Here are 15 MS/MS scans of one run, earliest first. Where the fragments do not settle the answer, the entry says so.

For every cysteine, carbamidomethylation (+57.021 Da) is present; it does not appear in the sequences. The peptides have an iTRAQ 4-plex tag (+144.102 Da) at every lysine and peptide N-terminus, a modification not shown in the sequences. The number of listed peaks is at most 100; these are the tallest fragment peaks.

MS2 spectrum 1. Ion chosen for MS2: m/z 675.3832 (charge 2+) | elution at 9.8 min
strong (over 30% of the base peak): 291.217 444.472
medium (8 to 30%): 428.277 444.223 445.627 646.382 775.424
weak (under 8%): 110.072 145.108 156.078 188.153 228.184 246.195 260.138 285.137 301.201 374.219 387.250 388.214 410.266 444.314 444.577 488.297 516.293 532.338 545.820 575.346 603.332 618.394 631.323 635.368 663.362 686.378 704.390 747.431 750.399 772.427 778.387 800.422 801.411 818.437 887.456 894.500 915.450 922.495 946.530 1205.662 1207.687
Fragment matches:
m/z 110.07: H immonium
m/z 260.14: b_1
m/z 291.22: y_1
m/z 388.21: b_4^2
m/z 410.27: y_2-18
m/z 428.28: y_2
m/z 516.29: internal KNE
m/z 532.34: b_2
m/z 545.82: y_6^2
m/z 575.35: y_3
m/z 646.38: b_3
m/z 663.36: internal KNEF
m/z 686.38: y_4-18
m/z 704.39: y_4
m/z 747.43: a_4
m/z 775.42: b_4
m/z 800.42: y_5-18
m/z 801.41: y_5-17
m/z 818.44: y_5
m/z 894.50: a_5
m/z 922.50: b_5
Assignment: DKNEFHK
Reliability: 0.99
Mods: only the fixed ones
Explained intensity: 41%
Backbone bonds with an ion: 6 of 6
Organism: Homo sapiens

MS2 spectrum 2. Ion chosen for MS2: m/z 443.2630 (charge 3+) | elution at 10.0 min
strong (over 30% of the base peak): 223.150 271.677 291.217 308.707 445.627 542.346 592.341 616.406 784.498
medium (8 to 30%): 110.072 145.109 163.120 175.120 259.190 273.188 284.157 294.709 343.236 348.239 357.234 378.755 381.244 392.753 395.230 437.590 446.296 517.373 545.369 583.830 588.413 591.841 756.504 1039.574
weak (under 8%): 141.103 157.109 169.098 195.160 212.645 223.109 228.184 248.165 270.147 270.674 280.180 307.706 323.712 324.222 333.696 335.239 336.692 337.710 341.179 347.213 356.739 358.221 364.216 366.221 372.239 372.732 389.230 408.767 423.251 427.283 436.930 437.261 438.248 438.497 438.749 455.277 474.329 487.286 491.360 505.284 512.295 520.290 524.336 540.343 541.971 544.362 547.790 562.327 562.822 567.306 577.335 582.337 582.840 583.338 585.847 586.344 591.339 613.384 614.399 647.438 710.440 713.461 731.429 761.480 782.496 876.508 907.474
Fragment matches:
m/z 110.07: H immonium
m/z 145.11: cleaved tag
m/z 157.11: y_1-18
m/z 175.12: y_1
m/z 284.16: b_3^2
m/z 307.71: y_5^2
m/z 381.24: y_6^2
m/z 437.26: p-18^3
m/z 437.59: p-17^3
m/z 505.28: y_8-18^2
m/z 567.31: b_3
m/z 577.34: b_8^2
m/z 614.40: y_5
m/z 761.48: y_6
Assignment: REHFQVLVR
Reliability: 0.60
Next best: none of these - 0.40

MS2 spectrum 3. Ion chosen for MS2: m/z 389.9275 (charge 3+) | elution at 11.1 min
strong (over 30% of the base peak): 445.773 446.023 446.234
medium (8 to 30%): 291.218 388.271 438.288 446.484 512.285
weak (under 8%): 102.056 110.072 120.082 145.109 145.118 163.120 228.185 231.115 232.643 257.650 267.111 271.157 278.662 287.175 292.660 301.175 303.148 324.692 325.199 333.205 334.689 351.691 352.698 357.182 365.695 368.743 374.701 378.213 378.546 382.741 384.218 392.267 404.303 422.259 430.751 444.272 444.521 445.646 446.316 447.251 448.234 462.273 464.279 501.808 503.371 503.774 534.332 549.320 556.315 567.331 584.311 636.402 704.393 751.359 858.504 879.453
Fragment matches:
m/z 110.07: H immonium
m/z 291.22: y_1
m/z 324.69: b_4-17^2
m/z 333.21: b_4^2
m/z 382.74: b_5^2
m/z 404.30: y_2
m/z 503.37: y_3
m/z 534.33: b_3-17
Assignment: LRHNVIK
Reliability: 0.85
Next best: none of these - 0.15
Mods: only the fixed ones
Explained intensity: 9%
Backbone bonds with an ion: 3 of 6
Organism: Homo sapiens

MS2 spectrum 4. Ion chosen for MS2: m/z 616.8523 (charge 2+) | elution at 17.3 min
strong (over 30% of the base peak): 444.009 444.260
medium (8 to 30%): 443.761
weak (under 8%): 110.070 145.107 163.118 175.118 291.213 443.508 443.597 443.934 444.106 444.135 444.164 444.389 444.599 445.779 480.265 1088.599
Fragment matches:
m/z 175.12: y_1
m/z 480.27: b_5^2
Assignment: KNWQNVR
Reliability: 0.90
Mods: only the fixed ones
Explained intensity: 2%
Backbone bonds with an ion: 2 of 6
Organism: Homo sapiens

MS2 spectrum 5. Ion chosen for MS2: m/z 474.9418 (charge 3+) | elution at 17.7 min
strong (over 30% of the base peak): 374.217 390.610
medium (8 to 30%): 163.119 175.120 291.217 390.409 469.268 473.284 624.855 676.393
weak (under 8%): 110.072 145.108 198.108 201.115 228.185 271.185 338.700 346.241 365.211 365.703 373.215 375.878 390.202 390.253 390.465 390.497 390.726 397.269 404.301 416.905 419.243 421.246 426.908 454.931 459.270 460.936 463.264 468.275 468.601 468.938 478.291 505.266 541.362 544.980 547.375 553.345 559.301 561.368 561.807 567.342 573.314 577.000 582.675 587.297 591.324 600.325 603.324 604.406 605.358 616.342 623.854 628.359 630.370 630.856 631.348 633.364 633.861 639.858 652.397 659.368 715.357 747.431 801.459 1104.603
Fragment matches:
m/z 145.11: cleaved tag
m/z 175.12: y_1
m/z 338.70: b_4^2
m/z 365.21: b_5-18^2
m/z 365.70: b_5-17^2
m/z 374.22: b_5^2
m/z 397.27: b_2-17
m/z 468.94: p-18^3
m/z 469.27: p-17^3
m/z 505.27: y_7^2
m/z 561.37: b_3
m/z 561.81: y_8^2
m/z 567.34: b_7^2
m/z 573.31: internal DANK
m/z 616.34: b_8-17^2
m/z 624.86: b_8^2
m/z 659.37: b_4-17
m/z 676.39: b_4
m/z 747.43: b_5
m/z 1104.60: y_8-18
Assignment: RLFDANKDR
Reliability: 0.99
Mods: only the fixed ones
Explained intensity: 34%
Backbone bonds with an ion: 7 of 8
Organism: Homo sapiens

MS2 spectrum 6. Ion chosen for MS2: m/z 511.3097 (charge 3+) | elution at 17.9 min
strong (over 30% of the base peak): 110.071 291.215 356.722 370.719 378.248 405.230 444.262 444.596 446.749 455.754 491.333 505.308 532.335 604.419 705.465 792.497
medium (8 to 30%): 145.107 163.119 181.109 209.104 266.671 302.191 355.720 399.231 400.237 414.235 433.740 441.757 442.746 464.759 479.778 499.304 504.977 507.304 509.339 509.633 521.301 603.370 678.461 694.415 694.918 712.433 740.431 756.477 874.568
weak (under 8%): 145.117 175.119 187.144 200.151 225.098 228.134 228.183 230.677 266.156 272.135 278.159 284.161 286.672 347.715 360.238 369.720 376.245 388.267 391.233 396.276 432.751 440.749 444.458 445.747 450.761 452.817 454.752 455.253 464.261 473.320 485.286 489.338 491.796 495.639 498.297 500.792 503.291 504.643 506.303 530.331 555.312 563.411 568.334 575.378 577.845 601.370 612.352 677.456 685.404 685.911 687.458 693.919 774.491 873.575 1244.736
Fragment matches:
m/z 110.07: H immonium
m/z 181.11: internal AH-28
m/z 209.10: internal AH
m/z 225.10: internal HS
m/z 266.67: b_2^2
m/z 291.22: y_1
m/z 302.19: b_3^2
m/z 360.24: y_2-18
m/z 370.72: b_4^2
m/z 378.25: y_2
m/z 405.23: b_5-18^2
m/z 414.24: b_5^2
m/z 455.75: b_6-18^2
m/z 464.76: b_6^2
m/z 473.32: y_3-18
m/z 491.33: y_3
m/z 491.80: y_8-18^2
m/z 505.31: p-18^3
m/z 521.30: b_7^2
m/z 532.34: b_2
m/z 575.38: a_3
m/z 577.85: b_8^2
m/z 603.37: b_3
m/z 604.42: y_4
m/z 612.35: b_9-18^2
m/z 687.46: y_5-18
m/z 705.47: y_5
m/z 712.43: a_4
m/z 740.43: b_4
m/z 774.49: y_6-18
m/z 792.50: y_6
Assignment: KDAHSTLLSK
Reliability: 0.99
Mods: only the fixed ones
Explained intensity: 55%
Backbone bonds with an ion: 8 of 9
Organism: Homo sapiens

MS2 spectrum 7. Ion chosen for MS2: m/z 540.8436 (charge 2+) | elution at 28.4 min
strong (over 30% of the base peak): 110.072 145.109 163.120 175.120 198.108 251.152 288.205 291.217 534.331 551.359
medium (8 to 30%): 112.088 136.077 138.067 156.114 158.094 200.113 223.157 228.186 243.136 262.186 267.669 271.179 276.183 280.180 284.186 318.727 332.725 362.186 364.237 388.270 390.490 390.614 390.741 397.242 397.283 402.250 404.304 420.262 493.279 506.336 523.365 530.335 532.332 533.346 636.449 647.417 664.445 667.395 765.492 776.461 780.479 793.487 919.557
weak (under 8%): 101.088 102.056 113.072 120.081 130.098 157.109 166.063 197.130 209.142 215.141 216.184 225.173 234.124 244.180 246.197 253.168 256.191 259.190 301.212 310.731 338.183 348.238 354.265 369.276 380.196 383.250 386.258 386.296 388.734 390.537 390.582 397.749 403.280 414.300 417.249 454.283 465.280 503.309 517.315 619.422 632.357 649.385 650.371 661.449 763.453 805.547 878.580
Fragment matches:
m/z 102.06: E immonium
m/z 110.07: H immonium
m/z 112.09: R-17 immonium
m/z 157.11: y_1-18
m/z 158.09: y_1-17
m/z 175.12: y_1
m/z 215.14: internal LE-28
m/z 223.16: internal IH-28
m/z 243.14: internal LE
m/z 251.15: internal IH
m/z 271.18: y_2-17
m/z 288.21: y_2
m/z 301.21: b_1
m/z 332.73: b_4^2
m/z 362.19: internal HLE-18
m/z 364.24: internal IHL
m/z 380.20: internal HLE
m/z 388.73: b_5-17^2
m/z 390.74: y_6^2
m/z 414.30: b_2
m/z 417.25: y_3
m/z 493.28: internal IHLE
m/z 523.37: a_3
m/z 530.34: y_4
m/z 532.33: p-17^2
m/z 533.35: b_3-18
m/z 534.33: b_3-17
m/z 551.36: b_3
m/z 636.45: a_4
m/z 647.42: b_4-17
m/z 649.39: y_5-18
m/z 650.37: y_5-17
m/z 664.45: b_4
m/z 667.40: y_5
m/z 763.45: y_6-17
m/z 765.49: a_5
m/z 776.46: b_5-17
m/z 780.48: y_6
m/z 793.49: b_5
Assignment: RIHLELR
Reliability: 0.99
Mods: only the fixed ones
Explained intensity: 55%
Backbone bonds with an ion: 6 of 6

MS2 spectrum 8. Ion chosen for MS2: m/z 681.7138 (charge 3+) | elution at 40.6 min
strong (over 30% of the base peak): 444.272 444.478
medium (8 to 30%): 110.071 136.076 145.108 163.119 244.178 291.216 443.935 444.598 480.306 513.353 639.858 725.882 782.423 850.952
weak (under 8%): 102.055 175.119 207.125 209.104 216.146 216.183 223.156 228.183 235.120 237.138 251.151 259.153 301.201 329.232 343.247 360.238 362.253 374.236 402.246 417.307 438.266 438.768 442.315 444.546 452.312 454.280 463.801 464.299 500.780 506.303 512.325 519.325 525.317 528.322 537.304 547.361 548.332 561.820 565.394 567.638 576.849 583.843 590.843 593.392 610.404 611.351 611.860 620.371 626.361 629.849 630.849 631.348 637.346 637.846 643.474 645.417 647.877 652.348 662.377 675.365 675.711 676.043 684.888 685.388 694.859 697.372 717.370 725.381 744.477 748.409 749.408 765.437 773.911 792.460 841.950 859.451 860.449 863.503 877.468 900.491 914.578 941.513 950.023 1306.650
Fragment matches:
m/z 102.06: E immonium
m/z 110.07: H immonium
m/z 145.11: cleaved tag
m/z 216.18: a_1
m/z 244.18: b_1
m/z 291.22: y_1
m/z 343.25: b_2
m/z 362.25: y_2
m/z 452.31: a_3
m/z 480.31: b_3
m/z 519.33: b_7^2
m/z 548.33: y_3
m/z 565.39: a_4
m/z 567.64: y_12^3
m/z 583.84: b_8^2
m/z 593.39: b_4
m/z 630.85: y_8-18^2
m/z 631.35: y_8-17^2
m/z 639.86: y_8^2
m/z 647.88: b_9^2
m/z 662.38: y_4
m/z 675.71: p-18^3
m/z 676.04: p-17^3
m/z 697.37: y_9^2
m/z 717.37: y_10-17^2
m/z 725.88: y_10^2
m/z 748.41: b_11^2
m/z 749.41: y_5
m/z 765.44: b_6
m/z 773.91: y_11-17^2
m/z 782.42: y_11^2
m/z 841.95: y_12-18^2
m/z 850.95: y_12^2
m/z 859.45: y_6-18
m/z 860.45: y_6-17
m/z 877.47: y_6
m/z 900.49: y_13^2
Assignment: VVHLGDKEQSNWAK
Reliability: 0.99
Mods: only the fixed ones
Explained intensity: 36%
Backbone bonds with an ion: 13 of 13
Organism: Homo sapiens

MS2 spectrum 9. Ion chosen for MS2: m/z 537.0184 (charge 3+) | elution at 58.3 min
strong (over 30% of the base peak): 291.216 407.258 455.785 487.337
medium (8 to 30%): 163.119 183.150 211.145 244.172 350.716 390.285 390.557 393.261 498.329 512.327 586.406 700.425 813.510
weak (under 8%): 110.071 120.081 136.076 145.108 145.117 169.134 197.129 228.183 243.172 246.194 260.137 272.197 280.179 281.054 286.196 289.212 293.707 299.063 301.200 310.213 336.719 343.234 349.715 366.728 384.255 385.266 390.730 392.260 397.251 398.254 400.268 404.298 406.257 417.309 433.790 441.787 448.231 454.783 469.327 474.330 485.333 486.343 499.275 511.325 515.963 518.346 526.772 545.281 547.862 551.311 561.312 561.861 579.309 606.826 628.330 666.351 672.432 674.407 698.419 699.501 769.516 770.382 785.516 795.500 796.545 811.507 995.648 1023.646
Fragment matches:
m/z 169.13: internal VP-28
m/z 183.15: internal LP-28
m/z 197.13: internal VP
m/z 211.15: internal LP
m/z 244.17: y_3^2
m/z 286.20: b_3^2
m/z 291.22: y_1
m/z 293.71: y_4^2
m/z 310.21: internal PLV
m/z 350.72: b_4^2
m/z 390.29: y_2
m/z 398.25: b_5-18^2
m/z 407.26: b_5^2
m/z 417.31: b_1
m/z 455.79: b_6^2
m/z 469.33: y_3-18
m/z 474.33: b_2
m/z 487.34: y_3
m/z 511.33: y_8-17^2
m/z 512.33: b_7^2
m/z 561.86: b_8^2
m/z 586.41: y_4
m/z 672.43: a_4
m/z 700.43: b_4
m/z 785.52: a_5
m/z 795.50: b_5-18
m/z 796.55: y_6
m/z 813.51: b_5
m/z 995.65: a_7
m/z 1023.65: b_7
Assignment: KGPELPLVPVK
Reliability: 0.99
Mods: only the fixed ones
Explained intensity: 74%
Backbone bonds with an ion: 10 of 10
Organism: Homo sapiens

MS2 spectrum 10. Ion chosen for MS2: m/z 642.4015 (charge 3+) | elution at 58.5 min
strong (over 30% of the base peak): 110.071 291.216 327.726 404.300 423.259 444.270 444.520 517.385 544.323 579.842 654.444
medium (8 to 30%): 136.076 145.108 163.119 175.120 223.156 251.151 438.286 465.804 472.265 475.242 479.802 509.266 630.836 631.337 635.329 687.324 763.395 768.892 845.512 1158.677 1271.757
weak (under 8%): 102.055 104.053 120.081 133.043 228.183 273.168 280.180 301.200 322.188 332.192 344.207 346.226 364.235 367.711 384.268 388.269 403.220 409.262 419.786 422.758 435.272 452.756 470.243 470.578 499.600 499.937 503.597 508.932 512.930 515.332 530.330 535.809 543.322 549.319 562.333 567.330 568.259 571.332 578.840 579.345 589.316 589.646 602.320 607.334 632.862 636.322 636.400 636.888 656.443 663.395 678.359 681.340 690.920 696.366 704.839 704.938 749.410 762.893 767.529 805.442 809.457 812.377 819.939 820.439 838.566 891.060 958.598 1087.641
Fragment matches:
m/z 102.06: E immonium
m/z 110.07: H immonium
m/z 145.11: cleaved tag
m/z 223.16: internal IH-28
m/z 251.15: internal IH
m/z 291.22: y_1
m/z 322.19: internal AIH
m/z 327.73: y_4^2
m/z 364.24: internal IHI
m/z 384.27: y_5^2
m/z 404.30: y_2
m/z 419.79: y_6^2
m/z 423.26: b_6^2
m/z 435.27: internal AIHI
m/z 479.80: b_7^2
m/z 517.39: y_3
m/z 535.81: b_8-17^2
m/z 544.32: b_8^2
m/z 571.33: b_9-17^2
m/z 579.84: b_9^2
m/z 636.40: p-18^3
m/z 654.44: y_4
m/z 656.44: b_4-18
m/z 767.53: y_5
m/z 838.57: y_6
m/z 845.51: b_6
m/z 958.60: b_7
m/z 1087.64: b_8
m/z 1158.68: b_9
m/z 1271.76: b_10
Assignment: LKGSGNLEAIHIIK
Reliability: 0.99
Mods: only the fixed ones
Explained intensity: 53%
Backbone bonds with an ion: 8 of 13
Organism: Homo sapiens

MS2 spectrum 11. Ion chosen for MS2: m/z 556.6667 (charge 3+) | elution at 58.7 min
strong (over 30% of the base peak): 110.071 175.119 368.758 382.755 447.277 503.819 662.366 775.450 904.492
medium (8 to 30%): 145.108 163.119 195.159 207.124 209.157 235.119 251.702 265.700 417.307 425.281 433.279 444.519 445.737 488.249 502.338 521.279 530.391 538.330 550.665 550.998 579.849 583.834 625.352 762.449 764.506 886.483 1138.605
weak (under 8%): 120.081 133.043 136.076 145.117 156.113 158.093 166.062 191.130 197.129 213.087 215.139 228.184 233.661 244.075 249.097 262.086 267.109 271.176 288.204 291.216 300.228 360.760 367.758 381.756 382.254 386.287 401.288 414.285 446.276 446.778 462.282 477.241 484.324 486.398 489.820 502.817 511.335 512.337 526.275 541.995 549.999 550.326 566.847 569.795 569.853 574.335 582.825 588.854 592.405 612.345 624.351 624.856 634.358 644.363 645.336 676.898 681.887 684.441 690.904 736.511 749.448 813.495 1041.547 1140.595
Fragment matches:
m/z 110.07: H immonium
m/z 133.04: C(cam) immonium
m/z 158.09: y_1-17
m/z 175.12: y_1
m/z 197.13: internal TL-18
m/z 207.12: internal PH-28
m/z 209.16: b_1^2
m/z 215.14: internal TL
m/z 235.12: internal PH
m/z 244.08: internal CT-18
m/z 249.10: internal HE-18
m/z 262.09: internal CT
m/z 265.70: b_2^2
m/z 267.11: internal HE
m/z 271.18: y_2-17
m/z 288.20: y_2
m/z 382.76: b_4^2
m/z 401.29: y_3
m/z 417.31: b_1
m/z 447.28: b_5^2
m/z 484.32: y_4-18
m/z 502.34: y_4
m/z 503.82: b_6^2
m/z 521.28: y_8^2
m/z 530.39: b_2
m/z 550.67: p-18^3
m/z 551.00: p-17^3
m/z 583.83: b_7^2
m/z 625.35: b_8-18^2
m/z 634.36: b_8^2
m/z 645.34: y_5-17
m/z 662.37: y_5
m/z 690.90: b_9^2
m/z 736.51: a_4
m/z 764.51: b_4
m/z 775.45: y_6
m/z 886.48: y_7-18
m/z 904.49: y_7
m/z 1041.55: y_8
m/z 1138.61: y_9
Assignment: KLPHELCTLIR
Reliability: 0.99
Mods: only the fixed ones
Explained intensity: 68%
Backbone bonds with an ion: 10 of 10
Organism: Homo sapiens

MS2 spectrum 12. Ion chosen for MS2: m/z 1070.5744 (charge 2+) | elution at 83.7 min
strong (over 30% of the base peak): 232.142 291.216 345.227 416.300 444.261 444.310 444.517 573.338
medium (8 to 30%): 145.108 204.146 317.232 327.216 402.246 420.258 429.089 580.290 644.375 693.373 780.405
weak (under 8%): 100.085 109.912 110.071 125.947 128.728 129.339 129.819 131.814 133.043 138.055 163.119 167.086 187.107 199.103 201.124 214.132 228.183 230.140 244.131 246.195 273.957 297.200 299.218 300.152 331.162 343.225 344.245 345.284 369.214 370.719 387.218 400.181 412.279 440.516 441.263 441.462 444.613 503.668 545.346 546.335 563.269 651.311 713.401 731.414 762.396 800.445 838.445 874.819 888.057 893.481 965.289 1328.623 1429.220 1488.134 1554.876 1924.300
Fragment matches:
m/z 133.04: C(cam) immonium
m/z 145.11: cleaved tag
m/z 187.11: internal VS
m/z 201.12: internal LS
m/z 204.15: a_1
m/z 232.14: b_1
m/z 244.13: internal SGV
m/z 291.22: y_1
m/z 317.23: a_2
m/z 327.22: b_2-18
m/z 331.16: internal SSGV
m/z 345.23: b_2
m/z 402.25: y_2-18
m/z 416.30: a_3
m/z 420.26: y_2
m/z 545.35: a_4
m/z 573.34: b_4
m/z 580.29: y_3
m/z 644.38: b_5
m/z 693.37: y_4
m/z 713.40: b_6-18
m/z 731.41: b_6
m/z 762.40: y_5-18
m/z 780.41: y_5
Assignment: SLVEASSSGVSVLSLCEK
Reliability: 0.99
Mods: only the fixed ones
Explained intensity: 59%
Backbone bonds with an ion: 10 of 17
Organism: Homo sapiens

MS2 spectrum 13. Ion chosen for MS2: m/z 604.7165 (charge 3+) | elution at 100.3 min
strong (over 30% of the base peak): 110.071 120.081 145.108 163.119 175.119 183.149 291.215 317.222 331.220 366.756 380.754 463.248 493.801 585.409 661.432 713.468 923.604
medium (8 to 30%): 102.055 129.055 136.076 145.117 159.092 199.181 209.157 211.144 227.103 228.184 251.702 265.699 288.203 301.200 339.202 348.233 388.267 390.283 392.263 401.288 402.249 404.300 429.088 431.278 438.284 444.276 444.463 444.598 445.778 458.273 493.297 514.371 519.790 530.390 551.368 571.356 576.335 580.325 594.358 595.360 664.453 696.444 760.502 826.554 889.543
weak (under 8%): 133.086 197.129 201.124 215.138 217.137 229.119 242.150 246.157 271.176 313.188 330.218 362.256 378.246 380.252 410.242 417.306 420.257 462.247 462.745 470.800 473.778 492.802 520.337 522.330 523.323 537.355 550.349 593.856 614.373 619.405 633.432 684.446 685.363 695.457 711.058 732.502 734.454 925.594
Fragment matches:
m/z 102.06: E immonium
m/z 175.12: y_1
m/z 183.15: internal PL-28
m/z 201.12: internal VE-28
m/z 209.16: b_1^2
m/z 211.14: internal PL
m/z 227.10: internal EP
m/z 229.12: internal VE
m/z 242.15: internal LQ
m/z 265.70: b_2^2
m/z 271.18: y_2-17
m/z 288.20: y_2
m/z 313.19: internal LQA
m/z 331.22: b_3^2
m/z 339.20: internal PLQ
m/z 380.75: b_4^2
m/z 401.29: y_3
m/z 410.24: internal PLQA
m/z 417.31: b_1
m/z 493.80: b_6^2
m/z 514.37: y_4
m/z 523.32: internal PLQAI
m/z 530.39: b_2
m/z 550.35: b_7^2
m/z 585.41: y_5
m/z 614.37: b_8^2
m/z 633.43: a_3
m/z 661.43: b_3
m/z 696.44: y_6-17
m/z 713.47: y_6
m/z 732.50: a_4
m/z 760.50: b_4
m/z 826.55: y_7
m/z 889.54: b_5
m/z 923.60: y_8
Assignment: KLMVEPLQAILIR
Reliability: 0.99
Mods: only the fixed ones
Explained intensity: 48%
Backbone bonds with an ion: 12 of 12
Organism: Homo sapiens

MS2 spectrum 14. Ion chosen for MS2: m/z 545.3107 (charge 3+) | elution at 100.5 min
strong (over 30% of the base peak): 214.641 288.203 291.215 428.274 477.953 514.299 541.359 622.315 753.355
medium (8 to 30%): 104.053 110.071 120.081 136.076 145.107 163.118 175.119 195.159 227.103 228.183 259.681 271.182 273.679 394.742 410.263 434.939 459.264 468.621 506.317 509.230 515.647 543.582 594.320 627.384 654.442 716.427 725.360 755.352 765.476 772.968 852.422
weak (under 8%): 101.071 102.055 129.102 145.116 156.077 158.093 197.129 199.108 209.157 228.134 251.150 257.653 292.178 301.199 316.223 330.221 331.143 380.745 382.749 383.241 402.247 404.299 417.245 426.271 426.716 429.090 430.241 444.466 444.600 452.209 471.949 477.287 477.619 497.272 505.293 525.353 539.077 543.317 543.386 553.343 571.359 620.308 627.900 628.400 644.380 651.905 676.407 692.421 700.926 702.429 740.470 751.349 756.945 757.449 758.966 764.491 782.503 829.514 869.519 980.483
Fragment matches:
m/z 101.07: Q immonium
m/z 104.05: M immonium
m/z 110.07: H immonium
m/z 120.08: F immonium
m/z 214.64: y_2^2
m/z 228.13: internal VQ
m/z 251.15: internal LH
m/z 271.18: y_3^2
m/z 291.22: y_1
m/z 292.18: b_1
m/z 331.14: internal CGL
m/z 383.24: y_5-17^2
m/z 410.26: y_2-18
m/z 428.27: y_2
m/z 452.21: b_2
m/z 509.23: b_3
m/z 541.36: y_3
m/z 594.32: a_4
m/z 622.32: b_4
m/z 654.44: y_4
m/z 725.36: a_5
m/z 753.36: b_5
m/z 765.48: y_5-17
m/z 782.50: y_5
m/z 852.42: b_6
m/z 980.48: b_7
Assignment: FCGLMVQLLHK
Reliability: 0.99
Mods: only the fixed ones
Explained intensity: 50%
Backbone bonds with an ion: 10 of 10
Organism: Homo sapiens

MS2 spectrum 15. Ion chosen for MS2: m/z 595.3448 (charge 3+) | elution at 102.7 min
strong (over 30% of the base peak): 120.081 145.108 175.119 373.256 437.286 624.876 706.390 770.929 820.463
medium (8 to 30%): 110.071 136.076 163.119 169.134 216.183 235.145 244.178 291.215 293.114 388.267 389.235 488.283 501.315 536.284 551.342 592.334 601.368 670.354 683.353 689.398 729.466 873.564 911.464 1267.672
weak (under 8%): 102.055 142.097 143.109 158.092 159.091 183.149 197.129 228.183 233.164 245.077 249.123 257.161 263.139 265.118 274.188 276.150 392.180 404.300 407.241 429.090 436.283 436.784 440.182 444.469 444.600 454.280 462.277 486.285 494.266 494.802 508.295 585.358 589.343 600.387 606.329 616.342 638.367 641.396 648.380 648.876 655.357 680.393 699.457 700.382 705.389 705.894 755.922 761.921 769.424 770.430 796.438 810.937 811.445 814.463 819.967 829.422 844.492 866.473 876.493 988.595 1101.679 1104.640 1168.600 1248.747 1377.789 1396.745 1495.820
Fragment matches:
m/z 102.06: E immonium
m/z 120.08: F immonium
m/z 136.08: Y immonium
m/z 158.09: y_1-17
m/z 175.12: y_1
m/z 216.18: a_1
m/z 244.18: b_1
m/z 257.16: y_2-17
m/z 265.12: internal YE-28
m/z 274.19: y_2
m/z 293.11: internal YE
m/z 373.26: y_3
m/z 389.24: b_2-18
m/z 407.24: b_2
m/z 437.29: y_6^2
m/z 440.18: internal YEF
m/z 486.29: y_7-17^2
m/z 488.28: y_4
m/z 494.80: y_7^2
m/z 501.32: internal LDK
m/z 536.28: b_3
m/z 551.34: y_8^2
m/z 589.34: p-18^3
m/z 592.33: b_7^2
m/z 600.39: internal KLDV
m/z 601.37: y_5
m/z 616.34: internal DKLD
m/z 624.88: y_9^2
m/z 648.38: internal FLDK
m/z 648.88: b_8^2
m/z 655.36: a_4
m/z 680.39: y_10-18^2
m/z 683.35: b_4
m/z 689.40: y_10^2
m/z 706.39: b_9^2
m/z 755.92: b_10^2
m/z 761.92: y_11-18^2
m/z 770.93: y_11^2
m/z 796.44: b_5
m/z 873.56: y_6
m/z 911.46: b_6
m/z 988.60: y_7
m/z 1101.68: y_8
m/z 1248.75: y_9
m/z 1377.79: y_10
Assignment: VYEFLDKLDVVR
Reliability: 0.99
Mods: only the fixed ones
Explained intensity: 65%
Backbone bonds with an ion: 11 of 11
Organism: Homo sapiens

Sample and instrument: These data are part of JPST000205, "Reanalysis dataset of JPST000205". Sample origin: Homo sapiens. Sample details: strain: HCT116; material: cells; health: colorectal cancer; itraq mix: metastatic clone (116, 117) vs non-metastatic parent clone (114, 115). Proteins were subjected to digestion with trypsin. Instrument used: LTQ Orbitrap Velos.